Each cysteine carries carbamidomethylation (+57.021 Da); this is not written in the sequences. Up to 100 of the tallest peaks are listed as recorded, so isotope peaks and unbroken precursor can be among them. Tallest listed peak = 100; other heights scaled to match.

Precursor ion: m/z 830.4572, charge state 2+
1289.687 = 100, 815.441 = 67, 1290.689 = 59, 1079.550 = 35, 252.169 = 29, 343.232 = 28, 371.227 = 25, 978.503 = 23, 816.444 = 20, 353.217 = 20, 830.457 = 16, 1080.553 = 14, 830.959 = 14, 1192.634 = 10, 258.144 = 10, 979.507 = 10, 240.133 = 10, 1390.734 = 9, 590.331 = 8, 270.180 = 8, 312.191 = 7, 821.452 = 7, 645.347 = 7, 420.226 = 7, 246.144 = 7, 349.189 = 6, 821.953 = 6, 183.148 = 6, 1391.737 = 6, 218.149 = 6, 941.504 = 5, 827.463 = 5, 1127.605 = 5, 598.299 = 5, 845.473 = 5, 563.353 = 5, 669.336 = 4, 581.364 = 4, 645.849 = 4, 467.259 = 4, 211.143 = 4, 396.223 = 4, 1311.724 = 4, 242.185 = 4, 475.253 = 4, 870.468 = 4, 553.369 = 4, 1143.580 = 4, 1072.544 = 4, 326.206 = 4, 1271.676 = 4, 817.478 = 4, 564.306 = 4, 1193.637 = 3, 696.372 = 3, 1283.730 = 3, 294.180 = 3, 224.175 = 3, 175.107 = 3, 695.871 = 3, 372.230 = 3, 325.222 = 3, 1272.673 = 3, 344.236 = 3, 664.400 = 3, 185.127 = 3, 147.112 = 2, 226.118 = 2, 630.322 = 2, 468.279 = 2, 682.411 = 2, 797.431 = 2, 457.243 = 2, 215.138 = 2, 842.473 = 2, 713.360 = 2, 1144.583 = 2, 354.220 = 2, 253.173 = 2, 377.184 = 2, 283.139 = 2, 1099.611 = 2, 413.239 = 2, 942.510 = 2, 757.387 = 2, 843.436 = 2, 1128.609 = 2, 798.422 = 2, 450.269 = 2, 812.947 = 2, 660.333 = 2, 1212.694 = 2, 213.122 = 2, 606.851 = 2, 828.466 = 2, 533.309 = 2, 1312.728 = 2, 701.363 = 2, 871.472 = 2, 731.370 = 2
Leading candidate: [+27.9949]-KLTPITYPQGLAMAK
Certainty: 0.85
PTMs: formylation on the N-terminus
Elemental formula: C76H126N18O21S
Calculated monoisotopic mass: 1658.9066 Da
Mass error: -4.0 ppm
Bonds covered: 12 of 14
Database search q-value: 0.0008
From protein: Ras-related C3 botulinum toxin substrate 1 (Rac1, P63001)
Protein positions: 133-147
Measured neutral mass: 1658.900 Da
Fragment matches: [(147.112, "y1"), (218.149, "y2"), (349.189, "y3"), (420.226, "y4"), (533.309, "y5"), (590.331, "y6"), (815.441, "y8"), (978.503, "y9"), (1079.550, "y10"), (1192.634, "y11"), (1289.687, "y12"), (645.347, "y12++"), (1390.734, "y13"), (695.871, "y13++"), (270.180, "b2"), (371.227, "b3"), (468.279, "b4"), (581.364, "b5"), (682.411, "b6"), (845.473, "b7"), (1127.605, "b10"), (564.306, "b10++"), (1311.724, "b12"), (701.363, "y7-NH3"), (1271.676, "y12-H2O"), (252.169, "b2-H2O"), (353.217, "b3-H2O"), (450.269, "b4-H2O"), (563.353, "b5-H2O"), (664.400, "b6-H2O"), (827.463, "b7-H2O"), (242.185, "a2"), (343.232, "a3"), (553.369, "a5"), (817.478, "a7"), (1099.611, "a10"), (1283.730, "a12"), (821.452, "prec-H2O++"), (830.457, "prec++"), (183.148, "internal-PI-CO"), (185.127, "internal-LA"), (211.143, "internal-PI"), (215.138, "internal-LT"), (226.118, "internal-PQ"), (283.139, "internal-PQG"), (294.180, "internal-LTP-H2O"), (312.191, "internal-LTP"), (396.223, "internal-PQGL"), (413.239, "internal-TPIT"), (467.259, "internal-PQGLA"), (475.253, "internal-PITY"), (598.299, "internal-PQGLAM"), (253.173, "b2-H2O 13C"), (344.236, "a3 13C"), (354.220, "b3-H2O 13C"), (372.230, "b3 13C"), (645.849, "y12++ 13C"), (696.372, "y13++ 13C"), (816.444, "y8 13C"), (821.953, "prec-H2O++ 13C"), (828.466, "b7-H2O 13C"), (830.959, "prec++ 13C"), (979.507, "y9 13C"), (1080.553, "y10 13C"), (1128.609, "b10 13C"), (1193.637, "y11 13C"), (1272.673, "y12-H2O 13C"), (1290.689, "y12 13C"), (1312.728, "b12 13C"), (1391.737, "y13 13C")]

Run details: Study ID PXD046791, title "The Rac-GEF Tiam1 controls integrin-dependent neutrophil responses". Organism(s): Mus musculus. The study asks how the Rac-GEF Tiam1 controls neutrophil adhesion, migration and effector responses. Proteins binding nucleotide-free GST-Rac1-G15A were pulled down from fMLP-stimulated wild type and Tiam1 knockout mouse neutrophils and identified by mass spectrometry. The sample: material: neutrophils; treatment: fMLP; bait GST-Rac1-G15A; extract: GST-Rac1-G15A pull-down, high-pH reversed-phase fractions. Proteolysis was carried out with trypsin. MS/MS on Orbitrap Fusion Lumos, fragmentation by HCD.